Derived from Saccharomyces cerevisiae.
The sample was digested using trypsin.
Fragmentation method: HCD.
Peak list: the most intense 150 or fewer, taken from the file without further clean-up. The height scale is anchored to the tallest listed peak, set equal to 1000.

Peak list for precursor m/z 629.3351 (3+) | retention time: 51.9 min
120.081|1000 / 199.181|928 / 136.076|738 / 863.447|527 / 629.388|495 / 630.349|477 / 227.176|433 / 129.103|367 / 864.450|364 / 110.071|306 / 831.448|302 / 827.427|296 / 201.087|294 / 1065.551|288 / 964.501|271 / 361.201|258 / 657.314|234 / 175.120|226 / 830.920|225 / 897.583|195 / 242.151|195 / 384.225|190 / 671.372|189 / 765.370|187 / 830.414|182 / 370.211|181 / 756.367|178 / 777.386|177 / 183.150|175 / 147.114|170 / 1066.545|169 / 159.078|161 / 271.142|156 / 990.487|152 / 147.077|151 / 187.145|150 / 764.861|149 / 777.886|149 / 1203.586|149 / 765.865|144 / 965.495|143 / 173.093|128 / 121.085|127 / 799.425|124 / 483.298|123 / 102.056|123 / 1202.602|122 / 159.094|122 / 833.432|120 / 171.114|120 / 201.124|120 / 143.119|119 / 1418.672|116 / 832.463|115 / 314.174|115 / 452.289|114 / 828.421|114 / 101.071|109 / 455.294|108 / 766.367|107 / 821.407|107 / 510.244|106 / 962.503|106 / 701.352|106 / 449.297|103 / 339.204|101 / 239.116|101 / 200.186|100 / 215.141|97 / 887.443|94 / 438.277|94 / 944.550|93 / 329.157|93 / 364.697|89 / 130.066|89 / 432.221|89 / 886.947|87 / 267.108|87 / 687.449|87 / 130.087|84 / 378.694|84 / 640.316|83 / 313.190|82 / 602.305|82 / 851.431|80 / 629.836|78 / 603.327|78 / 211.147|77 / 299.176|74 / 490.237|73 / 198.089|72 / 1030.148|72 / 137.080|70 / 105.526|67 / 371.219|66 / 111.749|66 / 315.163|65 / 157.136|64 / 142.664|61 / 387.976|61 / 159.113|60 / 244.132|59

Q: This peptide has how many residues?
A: Number of residues: 15.

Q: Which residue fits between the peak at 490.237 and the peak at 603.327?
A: The match is leucine or isoleucine (L/I): gap 113.090, residue mass 113.084.

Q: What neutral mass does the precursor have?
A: 1884.983 Da, found by subtracting 1.00728 from the m/z and multiplying the difference by 3.

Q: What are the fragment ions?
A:
* 175.120 = y1+ +R
* 361.201 = y2+ +W
* 490.237 = y3+ +E
* 603.327 = y4+ +L
* 863.447 = y6+ +PY
* 432.221 = y6++
* 964.501 = y7+ +T
* 1065.551 = y8+ +T
* 1202.602 = y9+ +H
* 1418.672 = y11+ +SE
* 830.414 = y13++ +IQ
* 886.947 = y14++ +L
* 227.176 = b2+ +IL
* 657.314 = y10-H2O++
* 764.861 = y12-H2O++
* 765.370 = y12-NH3++
* 821.407 = y13-H2O++
* 199.181 = a2+
* 101.071 = immonium Q
* 102.056 = immonium E
* 110.071 = immonium H
* 136.076 = immonium Y
* 159.094 = immonium W
* 137.080 = immonium Y M+1
* 200.186 = a2+ M+1
* 765.865 = y12-NH3++ M+1
* 766.367 = y12-NH3++ M+2
* 830.920 = y13++ M+1
* 864.450 = y6+ M+1
* 887.443 = y14++ M+1

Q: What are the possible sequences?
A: ILIQSEHTTPYLEWR
Certainty: 0.99
Alternative assignments: none found